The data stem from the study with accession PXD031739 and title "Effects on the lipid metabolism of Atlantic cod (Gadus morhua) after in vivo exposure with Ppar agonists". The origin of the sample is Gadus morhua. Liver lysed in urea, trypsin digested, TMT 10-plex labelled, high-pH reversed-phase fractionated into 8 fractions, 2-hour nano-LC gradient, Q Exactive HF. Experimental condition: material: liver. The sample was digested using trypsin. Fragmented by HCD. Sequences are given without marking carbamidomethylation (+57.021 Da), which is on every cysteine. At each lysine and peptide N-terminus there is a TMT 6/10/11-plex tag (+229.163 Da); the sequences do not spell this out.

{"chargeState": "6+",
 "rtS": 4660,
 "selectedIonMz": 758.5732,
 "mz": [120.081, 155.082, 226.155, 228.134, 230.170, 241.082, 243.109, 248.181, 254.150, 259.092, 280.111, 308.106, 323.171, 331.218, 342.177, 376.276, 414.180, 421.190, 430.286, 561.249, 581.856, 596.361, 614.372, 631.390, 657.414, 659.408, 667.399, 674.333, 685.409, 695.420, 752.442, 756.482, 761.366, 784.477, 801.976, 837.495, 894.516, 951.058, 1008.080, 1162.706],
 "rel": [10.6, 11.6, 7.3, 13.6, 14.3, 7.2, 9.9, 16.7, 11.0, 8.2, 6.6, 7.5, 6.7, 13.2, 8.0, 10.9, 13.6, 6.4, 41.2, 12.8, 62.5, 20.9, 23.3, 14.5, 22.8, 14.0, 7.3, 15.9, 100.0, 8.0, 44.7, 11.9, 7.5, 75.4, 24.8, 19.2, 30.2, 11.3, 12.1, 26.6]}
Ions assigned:
376.276 → y1 +K
659.408 → y3 +PW
1162.706 → y7
581.856 → y7^2
631.390 → y8^2 +V
695.420 → y9^2 +Q
752.442 → y10^2 +N
801.976 → y11^2 +V
837.495 → y12^2 +A
894.516 → y13^2 +N
951.058 → y14^2 +L
1008.080 → y15^2 +N
331.218 → b1 +T
430.286 → b2 +V
614.372 → b4 +PS
685.409 → b5 +A
784.477 → b6 +V
596.361 → b4-18
667.399 → b5-18
657.414 → a5
756.482 → a6
155.082 → internal-PG
228.134 → internal-LN
241.082 → internal-EE-18
243.109 → internal-NQ
254.150 → internal-VPG
259.092 → internal-EE
280.111 → internal-CF-28
308.106 → internal-CF
342.177 → internal-NLN
414.180 → internal-PGVC
421.190 → internal-CFL
561.249 → internal-PGVCF
674.333 → internal-PGVCFL
120.081 → imm(F)
230.170 → tag ion
Candidate: TVPSAVPGVCFLSGGQSEEEASLNLNAVNQVPLHRPWK (prob. 90%)
Calculated mass: 4545.3844 Da
Precursor error: +2.4 ppm
Share of listed intensity explained: 95%
Taxon: Gadus morhua
Observed mass: 4545.396 Da